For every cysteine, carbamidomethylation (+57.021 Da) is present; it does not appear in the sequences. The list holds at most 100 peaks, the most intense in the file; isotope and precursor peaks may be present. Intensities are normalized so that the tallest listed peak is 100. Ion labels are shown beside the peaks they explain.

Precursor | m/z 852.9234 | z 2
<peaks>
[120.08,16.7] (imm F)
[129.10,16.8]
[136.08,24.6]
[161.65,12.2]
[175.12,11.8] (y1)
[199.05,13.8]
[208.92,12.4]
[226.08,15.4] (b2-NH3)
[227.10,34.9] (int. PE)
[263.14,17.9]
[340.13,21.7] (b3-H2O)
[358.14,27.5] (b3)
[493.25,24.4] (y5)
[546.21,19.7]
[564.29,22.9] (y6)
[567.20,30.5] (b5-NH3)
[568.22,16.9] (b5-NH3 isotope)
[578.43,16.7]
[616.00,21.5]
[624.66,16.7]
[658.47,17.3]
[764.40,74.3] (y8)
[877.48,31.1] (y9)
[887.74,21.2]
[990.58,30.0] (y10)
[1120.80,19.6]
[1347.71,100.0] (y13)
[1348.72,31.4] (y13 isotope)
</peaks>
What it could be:
1. QNDPEMILSLAGGGFR: highly likely
PTMs: none; Molecular formula: C73H117N21O24S; Theoretical neutral mass: 1703.8301 Da; Intensity explained: 68%; Cleavages seen: 7 of 15; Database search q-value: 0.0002; Neutral mass: 1703.832 Da; Stretches of unproven order: Q1-D3, P4-M6, S9-L10, G12-F15

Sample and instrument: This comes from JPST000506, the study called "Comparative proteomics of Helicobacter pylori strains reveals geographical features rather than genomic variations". Experimental condition: organism: Helicobacter pylori. The protein sample was treated with trypsin for digestion.